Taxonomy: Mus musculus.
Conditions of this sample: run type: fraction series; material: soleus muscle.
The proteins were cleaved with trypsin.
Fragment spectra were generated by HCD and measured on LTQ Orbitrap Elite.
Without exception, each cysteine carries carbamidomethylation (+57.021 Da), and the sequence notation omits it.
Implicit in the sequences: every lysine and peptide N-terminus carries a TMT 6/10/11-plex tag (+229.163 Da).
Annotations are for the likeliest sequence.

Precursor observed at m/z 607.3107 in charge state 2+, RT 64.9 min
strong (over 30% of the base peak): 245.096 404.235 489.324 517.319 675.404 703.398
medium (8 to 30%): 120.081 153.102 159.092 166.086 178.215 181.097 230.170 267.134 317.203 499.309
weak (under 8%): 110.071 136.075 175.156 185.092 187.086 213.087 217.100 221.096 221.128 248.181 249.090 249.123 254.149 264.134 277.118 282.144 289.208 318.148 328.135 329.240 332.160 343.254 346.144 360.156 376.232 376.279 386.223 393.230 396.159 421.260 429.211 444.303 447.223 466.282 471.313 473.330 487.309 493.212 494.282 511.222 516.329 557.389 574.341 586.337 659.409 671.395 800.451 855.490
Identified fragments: 166.086 y1, 267.134 y2, 511.222 y4, 317.203 b1, 404.235 b2, 517.319 b3, 703.398 b4, 800.451 b5, 249.123 y2-H2O, 396.159 y3-H2O, 447.223 y4-CH4SO, 493.212 y4-H2O, 386.223 b2-H2O, 499.309 b3-H2O, 289.208 a1, 489.324 a3, 675.404 a4, 217.100 int PM[Oxidation]-CO, 221.096 int M[Oxidation]T-CO, 245.096 int PM[Oxidation], 249.090 int M[Oxidation]T, 328.135 int PM[Oxidation]T-H2O, 346.144 int PM[Oxidation]T, 120.081 imm(F), 159.092 imm(W), 230.170 intact tag
Sequence: SSLWPM[Oxidation]TF 0.99
Mods: oxidation on M6
Chemical formula: C54[13C]4H85N10[15N]O15S
Precursor mass error: +1.4 ppm
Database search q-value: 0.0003
From protein: NADH dehydrogenase [ubiquinone] iron-sulfur protein 7, mitochondrial (Ndufs7, Q9DC70)
Residues: 88-95
Neutral mass: 1212.607 Da
Peptide ends: one end was not made by the enzyme